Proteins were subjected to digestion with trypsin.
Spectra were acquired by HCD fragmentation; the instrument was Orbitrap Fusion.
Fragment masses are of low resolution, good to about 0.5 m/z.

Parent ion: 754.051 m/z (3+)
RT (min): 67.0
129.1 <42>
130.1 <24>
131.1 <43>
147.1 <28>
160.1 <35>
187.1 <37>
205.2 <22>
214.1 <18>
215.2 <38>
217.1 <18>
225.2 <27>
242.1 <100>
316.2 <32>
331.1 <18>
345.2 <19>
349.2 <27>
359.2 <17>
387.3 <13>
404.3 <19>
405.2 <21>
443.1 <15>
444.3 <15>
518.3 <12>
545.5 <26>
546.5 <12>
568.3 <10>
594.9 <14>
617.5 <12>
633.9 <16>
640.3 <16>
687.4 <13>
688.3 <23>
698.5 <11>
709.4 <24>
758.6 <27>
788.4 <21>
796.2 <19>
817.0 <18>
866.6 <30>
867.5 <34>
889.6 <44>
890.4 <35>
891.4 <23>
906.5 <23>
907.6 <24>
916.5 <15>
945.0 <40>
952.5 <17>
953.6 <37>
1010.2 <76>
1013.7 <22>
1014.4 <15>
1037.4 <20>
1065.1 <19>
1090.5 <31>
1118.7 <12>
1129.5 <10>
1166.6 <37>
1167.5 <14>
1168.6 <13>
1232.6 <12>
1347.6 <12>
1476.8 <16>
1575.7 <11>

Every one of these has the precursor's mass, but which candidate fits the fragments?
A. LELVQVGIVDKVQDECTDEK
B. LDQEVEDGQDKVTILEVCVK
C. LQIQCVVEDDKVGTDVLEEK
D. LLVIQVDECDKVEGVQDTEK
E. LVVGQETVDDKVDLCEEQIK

It is C, LQIQCVVEDDKVGTDVLEEK. Looking at matched b and y ions, we get 3 for A, 8 for B, 14 for C, 2 for D and 2 for E.

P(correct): 0.99
Assigned peaks:
- b(2), 242.1
- y(18)²⁺, 1010.2
- y(16)²⁺, 889.6
- y(1)-H2O, 129.1
- y(17)²⁺, 953.6
- y(1), 147.1
- b(2)-NH3, 225.2
- y(14)²⁺, 788.4
- y(3), 405.2
- y(19)-H2O²⁺, 1065.1
- a(2), 214.1
- y(13), 1476.8
- y(3)-H2O, 387.3
- y(4), 518.3
- y(11), 1232.6
- y(12), 1347.6
- y(14), 1575.7
- b(5)-H2O, 568.3